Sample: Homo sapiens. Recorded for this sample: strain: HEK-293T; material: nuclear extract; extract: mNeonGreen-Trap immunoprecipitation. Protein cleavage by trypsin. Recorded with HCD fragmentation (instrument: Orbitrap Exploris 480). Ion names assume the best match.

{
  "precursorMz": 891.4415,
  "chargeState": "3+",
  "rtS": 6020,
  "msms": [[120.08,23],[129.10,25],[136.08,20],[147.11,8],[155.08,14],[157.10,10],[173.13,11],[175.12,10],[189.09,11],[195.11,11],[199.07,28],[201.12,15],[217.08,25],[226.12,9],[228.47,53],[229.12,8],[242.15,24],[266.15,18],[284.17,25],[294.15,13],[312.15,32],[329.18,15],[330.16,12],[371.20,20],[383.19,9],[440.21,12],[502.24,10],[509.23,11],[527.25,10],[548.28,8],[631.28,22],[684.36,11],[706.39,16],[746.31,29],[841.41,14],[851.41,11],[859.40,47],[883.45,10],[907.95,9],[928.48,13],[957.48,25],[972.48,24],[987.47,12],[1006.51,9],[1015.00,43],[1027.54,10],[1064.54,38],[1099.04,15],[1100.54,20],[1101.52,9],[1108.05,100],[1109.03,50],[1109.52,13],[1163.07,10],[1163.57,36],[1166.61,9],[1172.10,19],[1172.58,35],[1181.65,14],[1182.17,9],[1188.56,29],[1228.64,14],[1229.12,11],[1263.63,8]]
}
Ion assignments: 147.11 -> y1, 284.17 -> y2, 371.20 -> y3, 502.24 -> y4, 631.28 -> y5, 746.31 -> y6, 859.40 -> y7, 972.48 -> y8, 1101.52 -> y9, 1188.56 -> y10, 851.41 -> y14++, 907.95 -> y15++, 957.48 -> y16++, 1015.00 -> y17++, 1064.54 -> y18++, 1108.05 -> y19++, 217.08 -> b2, 330.16 -> b3, 129.10 -> y1-H2O, 1099.04 -> y19-H2O++, 1163.07 -> y20-H2O++, 1163.57 -> y20-NH3++, 1263.63 -> y22-NH3++, 199.07 -> b2-H2O, 312.15 -> b3-H2O, 440.21 -> b4-H2O, 527.25 -> b5-H2O, 189.09 -> a2, 173.13 -> int SL-CO, 201.12 -> int SL, 229.12 -> int EV, 242.15 -> int LQ, 329.18 -> int SLQ
Suggested sequence: ESLQSVDVLREEVSEILDEMSHK
Est. probability: 0.99
PTMs: none | Molecular formula: C112H186N30O43S | Precursor mass error: +0.6 ppm | Measured neutral mass: 2671.303 Da | Residues whose order the peaks leave open: E1-S2, R10-V13